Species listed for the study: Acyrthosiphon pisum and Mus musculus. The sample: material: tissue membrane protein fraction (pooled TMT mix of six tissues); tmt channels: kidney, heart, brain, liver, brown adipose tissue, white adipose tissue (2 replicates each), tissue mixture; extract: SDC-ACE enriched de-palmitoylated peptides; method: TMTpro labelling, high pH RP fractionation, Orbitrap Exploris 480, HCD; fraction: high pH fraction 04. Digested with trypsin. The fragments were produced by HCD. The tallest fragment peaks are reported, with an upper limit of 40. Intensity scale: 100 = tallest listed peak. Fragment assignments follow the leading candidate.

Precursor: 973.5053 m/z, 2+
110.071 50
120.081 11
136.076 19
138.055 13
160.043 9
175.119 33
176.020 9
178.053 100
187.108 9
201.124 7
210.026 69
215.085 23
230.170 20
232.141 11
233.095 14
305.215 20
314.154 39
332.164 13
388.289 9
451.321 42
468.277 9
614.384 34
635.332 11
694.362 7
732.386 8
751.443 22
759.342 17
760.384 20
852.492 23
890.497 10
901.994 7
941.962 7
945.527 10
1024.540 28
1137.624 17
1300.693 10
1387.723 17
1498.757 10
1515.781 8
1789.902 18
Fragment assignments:
  451.321 y1
  614.384 y2
  751.443 y3
  852.492 y4
  1024.540 y6
  1137.624 y7
  1300.693 y8
  1387.723 y9
  694.362 y9^2
  1515.781 y10
  233.095 b2
  332.164 b3
  1498.757 y10-17
  215.085 b2-18
  314.154 b3-18
  201.124 int TV
  110.071 Imm-H
  136.076 Imm-Y
  305.215 tag ion
Proposed peptides:
#1 MTVVQSYLGDTHYK(tmtpro), 0.99
Mods: a TMTpro tag on K14 | Molecular formula: C81[13C]7H137N19[15N]2O26S | Calculated monoisotopic mass: 1944.9940 Da | Share of listed intensity explained: 49% | Bonds covered: 11 of 13 | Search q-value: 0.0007 | From protein: Calcium-transporting ATPase (Atp2b3, Q0VF55) | Organism: Mus musculus | Order not shown by the fragments: M1-T2, G9-D10